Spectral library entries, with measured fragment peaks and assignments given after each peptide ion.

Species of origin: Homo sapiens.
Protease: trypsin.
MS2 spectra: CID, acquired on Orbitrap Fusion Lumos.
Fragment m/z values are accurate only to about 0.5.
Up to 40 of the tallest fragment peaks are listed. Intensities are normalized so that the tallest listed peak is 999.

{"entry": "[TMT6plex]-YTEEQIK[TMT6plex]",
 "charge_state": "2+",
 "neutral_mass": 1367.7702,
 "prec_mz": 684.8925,
 "mzs": [976.66,1211.74,676.04,1210.75,376.34,1214.70,746.52,880.48,623.41,993.60,1213.69,752.45,1139.72,617.47,652.68,663.05,230.20,393.28,646.37,875.56,1212.71,489.43,473.40,494.32,365.31,667.09,1011.62,724.46,605.72,1193.71,728.49,1196.70,474.44,653.71,472.48,595.39,600.46,965.53,668.33,450.42],
 "intensities": [999,818,746,727,704,689,633,614,611,577,526,521,511,486,450,442,435,414,407,382,324,310,224,223,178,140,130,130,122,109,101,92,84,84,81,78,78,76,74,73],
 "annotation": ["y6","","parent-H2O 2+","","y1","","y4","b5","b3","b6","","b4","","y3","","","","b1","","y5","","y2","","b2","a1","","","a4","","","y4-H2O","","","","y2-NH3","a3","y3-NH3","a6","",""]}
ID confidence: very high

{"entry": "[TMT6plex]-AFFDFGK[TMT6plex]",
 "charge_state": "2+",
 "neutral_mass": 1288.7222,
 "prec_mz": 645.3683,
 "mzs": [710.45,580.38,628.96,989.67,1131.68,636.40,448.28,1132.63,627.29,842.59,433.34,376.29,230.18,301.24,1134.72,1135.69,617.43,695.43,1060.57,613.51,582.82,615.44,595.29,857.49,612.28,888.84,610.39,1133.61,611.36,588.30,609.50,567.27,565.36,566.36,560.48,724.12,420.25,678.40,579.59,858.59],
 "intensities": [999,947,882,320,258,254,241,233,216,215,212,192,190,183,180,175,166,162,160,129,122,119,106,92,91,90,89,87,82,73,73,71,71,69,68,66,65,63,57,51],
 "annotation": ["b4","y3","","y6","","parent-H2O 2+","b2","","","y5","y2","y1","","b1","","","","y4","","","","","b3","b5","","","","","","","","a3","","","","","a2","y4-NH3","","b5 13C"]}
ID confidence: very high

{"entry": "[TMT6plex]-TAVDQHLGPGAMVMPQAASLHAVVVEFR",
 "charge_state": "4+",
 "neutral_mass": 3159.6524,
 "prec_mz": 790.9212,
 "mzs": [1084.69,819.65,616.39,1056.16,843.69,441.36,1084.07,947.53,526.52,744.50,754.15,497.89,704.47,762.70,849.49,956.61,1055.53,943.37,1141.02,838.57,748.51,639.10,881.57,322.24,1524.90,877.85,1037.89,871.36,957.69,617.38,781.84,805.41,828.72,745.50,1094.29,1523.91,645.59,427.38,649.43,478.96],
 "intensities": [999,819,668,629,596,546,434,415,414,413,360,352,332,297,282,253,233,215,205,202,185,178,177,167,162,153,138,138,131,131,127,127,125,125,121,116,113,112,111,104],
 "annotation": ["","b14 2+ or y7","b4","","","b6 2+","y21 2+","b26 3+","b8 2+","b5","b13 2+","b7 2+","b12 2+ or y20 3+","y14 2+","y24 3+","y8","y20 2+","y17 2+","y22 2+","b23 3+","y6","b11 2+","b6","y2","","y16 2+","","b24 3+","y8 13C","b4 13C","b21 3+","b22 3+","","b5 13C","b20-H2O 2+","y14","","","y5","y8 2+"]}
ID confidence: very high

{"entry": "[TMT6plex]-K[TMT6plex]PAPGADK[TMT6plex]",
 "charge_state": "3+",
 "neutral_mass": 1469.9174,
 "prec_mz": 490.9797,
 "mzs": [657.24,378.28,716.48,358.77,658.31,376.32,478.99,473.13,658.95,548.35,364.30,587.48,280.23,294.29,884.52,482.03,230.18,621.51,455.36,476.51,469.90,619.45,485.00,438.85,442.62,755.58,480.07,557.37,403.09,475.40,562.34,459.26,427.10,377.18,466.53,648.19,467.22,461.07,433.29,464.54],
 "intensities": [999,799,510,488,418,417,393,388,379,375,326,325,288,283,275,267,192,164,156,145,128,123,117,109,108,108,105,103,95,94,76,76,74,74,69,69,65,65,64,63],
 "annotation": ["","b3 2+","y5","y5 2+","","y1","","","","b7 2+","","b1","","b1 2+","y7","b6-H2O 2+","","","b5 2+","","","y4","parent-H2O 3+","","y7 2+","b3","","","","","y3","","b4 2+","y1 13C","","","","","",""]}
ID confidence: very high